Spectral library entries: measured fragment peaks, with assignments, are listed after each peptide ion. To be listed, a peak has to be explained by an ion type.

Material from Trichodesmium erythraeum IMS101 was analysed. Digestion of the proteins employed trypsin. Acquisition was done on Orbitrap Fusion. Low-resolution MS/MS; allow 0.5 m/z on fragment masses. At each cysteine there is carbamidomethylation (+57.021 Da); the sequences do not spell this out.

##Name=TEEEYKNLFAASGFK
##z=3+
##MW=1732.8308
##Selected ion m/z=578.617
203.1(100) = a2
727.3(91) = y7
231.1(76) = b2
509.2(56) = y5
129.2(52) = y1-H2O
438.2(52) = y4
954.4(46) = y9
840.4(43) = y8
351.2(39) = y3
136.0(31) = immonium Y
955.5(31) = y9+i
360.2(29) = b3
147.1(25) = y1
894.4(21) = b7
541.8(18) = y10²⁺
624.3(17) = a5
489.2(14) = b4
762.3(13) = b6-H2O
1082.6(12) = y10
213.1(12) = b2-H2O
Certainty: high, 99%